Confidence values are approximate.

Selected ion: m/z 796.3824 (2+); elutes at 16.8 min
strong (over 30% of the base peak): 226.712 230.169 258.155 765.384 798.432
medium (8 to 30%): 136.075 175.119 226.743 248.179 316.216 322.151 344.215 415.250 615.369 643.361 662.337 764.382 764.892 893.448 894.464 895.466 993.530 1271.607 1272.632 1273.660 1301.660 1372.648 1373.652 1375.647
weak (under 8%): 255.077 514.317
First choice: [+229.1629]-NAVESYVYDM[+15.9949]R
Match confidence: 99%
Modified residues: a TMT 6/10/11-plex tag on the N-terminus and oxidation on M10
Mass error: -3.0 ppm
Precursor neutral mass: 1590.750 Da
Stretches of unproven order: S5-Y6, V7-D9
Interpreted peaks:
258.155  y2-CH4SO
230.169  intact tag
175.119  y1
136.075  immonium Y
344.215  b1
415.250  b2
643.361  b4
316.216  a1
893.448  b6
895.466  b6 M+2
322.151  y2
764.382  precursor-CH4SO^2+
894.464  b6 M+1
615.369  a4
514.317  b3

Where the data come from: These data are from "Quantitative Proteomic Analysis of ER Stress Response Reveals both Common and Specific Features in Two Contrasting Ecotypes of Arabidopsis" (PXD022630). The sample analysed here came from Arabidopsis thaliana. For digestion, trypsin was used. Acquisition details: instrument Q Exactive, fragmentation HCD.